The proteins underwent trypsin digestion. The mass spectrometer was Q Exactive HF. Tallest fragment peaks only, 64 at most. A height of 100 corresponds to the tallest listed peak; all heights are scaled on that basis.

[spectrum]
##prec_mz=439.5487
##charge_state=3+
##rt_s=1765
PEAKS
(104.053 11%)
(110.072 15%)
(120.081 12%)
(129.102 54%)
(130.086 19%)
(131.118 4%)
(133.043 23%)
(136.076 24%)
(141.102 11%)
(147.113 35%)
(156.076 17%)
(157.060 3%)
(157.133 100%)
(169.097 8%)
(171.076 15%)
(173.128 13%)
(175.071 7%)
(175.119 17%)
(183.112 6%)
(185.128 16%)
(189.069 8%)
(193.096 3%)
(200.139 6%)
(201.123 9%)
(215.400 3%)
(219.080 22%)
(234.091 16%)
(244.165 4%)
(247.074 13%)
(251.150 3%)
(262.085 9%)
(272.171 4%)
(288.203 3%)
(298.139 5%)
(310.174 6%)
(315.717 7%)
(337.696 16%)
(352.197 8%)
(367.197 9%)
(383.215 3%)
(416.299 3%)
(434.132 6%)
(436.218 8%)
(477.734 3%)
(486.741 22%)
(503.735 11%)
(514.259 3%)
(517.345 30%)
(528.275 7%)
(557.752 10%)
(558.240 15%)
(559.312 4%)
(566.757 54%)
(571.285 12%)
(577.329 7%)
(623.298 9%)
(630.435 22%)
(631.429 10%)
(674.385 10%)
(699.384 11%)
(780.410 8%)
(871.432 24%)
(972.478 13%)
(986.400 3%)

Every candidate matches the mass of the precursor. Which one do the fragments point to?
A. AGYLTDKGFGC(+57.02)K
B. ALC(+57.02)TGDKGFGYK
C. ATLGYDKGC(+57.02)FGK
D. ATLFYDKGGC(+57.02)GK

Choice B, ALC(+57.02)TGDKGFGYK. The b and y ion matches total 2 for A, 13 for B, 2 for C and 2 for D.

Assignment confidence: 99%
Interpreted peaks: 147.113 (y1 +K) | 310.174 (y2 +Y) | 367.197 (y3 +G) | 514.259 (y4 +F) | 571.285 (y5 +G) | 699.384 (y6 +K) | 871.432 (y8 +GD) | 436.218 (y8^2+) | 972.478 (y9 +T) | 486.741 (y9^2+) | 566.757 (y10^2+ +C(+57.02)) | 623.298 (y11^2+ +L) | 185.128 (b2 +AL) | 129.102 (y1-H2O) | 130.086 (y1-NH3) | 477.734 (y9-H2O^2+) | 557.752 (y10-H2O^2+) | 558.240 (y10-NH3^2+) | 157.133 (a2) | 234.091 (C(+57.02)T-CO internal) | 262.085 (C(+57.02)T internal) | 434.132 (C(+57.02)TGD internal) | 120.081 (immonium F) | 133.043 (immonium C(cam)) | 136.076 (immonium Y)